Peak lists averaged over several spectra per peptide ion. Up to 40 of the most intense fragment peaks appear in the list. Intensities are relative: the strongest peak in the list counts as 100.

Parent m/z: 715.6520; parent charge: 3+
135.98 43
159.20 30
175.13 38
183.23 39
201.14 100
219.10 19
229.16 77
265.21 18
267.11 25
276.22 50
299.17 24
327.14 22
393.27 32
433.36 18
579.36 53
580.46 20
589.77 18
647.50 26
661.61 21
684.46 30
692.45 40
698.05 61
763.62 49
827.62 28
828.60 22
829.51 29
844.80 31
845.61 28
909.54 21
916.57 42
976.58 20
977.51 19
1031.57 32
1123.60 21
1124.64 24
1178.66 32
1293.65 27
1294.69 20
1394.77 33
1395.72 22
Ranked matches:
#1 EVVEYMTDFDSHLWSMR (prob. 99%)
Modifications: none | Matched intensity: 67% | Order not fixed by the main ion series: E1-V2, S15-M16
Identified fragments:
135.98 43 Y immonium
159.20 30 W immonium
175.13 38 y1
183.23 39 ?
201.14 100 a2
219.10 19 ?
229.16 77 b2
265.21 18 ?
267.11 25 ?
276.22 50 ?
299.17 24 ?
327.14 22 ?
393.27 32 y3
433.36 18 ?
579.36 53 y4
580.46 20 y4 iso1
589.77 18 y9++
647.50 26 y10++
661.61 21 ?
684.46 30 ?
692.45 40 y5
698.05 61 y11++
763.62 49 y12++
827.62 28 ?
828.60 22 ?
829.51 29 y6
844.80 31 y13++
845.61 28 ?
909.54 21 y14++
916.57 42 y7
976.58 20 ?
977.51 19 ?
1031.57 32 y8
1123.60 21 ?
1124.64 24 ?
1178.66 32 y9
1293.65 27 y10
1294.69 20 y10 iso1
1394.77 33 y11
1395.72 22 y11 iso1

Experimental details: organism=Zea mays. Fragmentation: HCD. The fragment scans are low resolution (about ±0.5 m/z).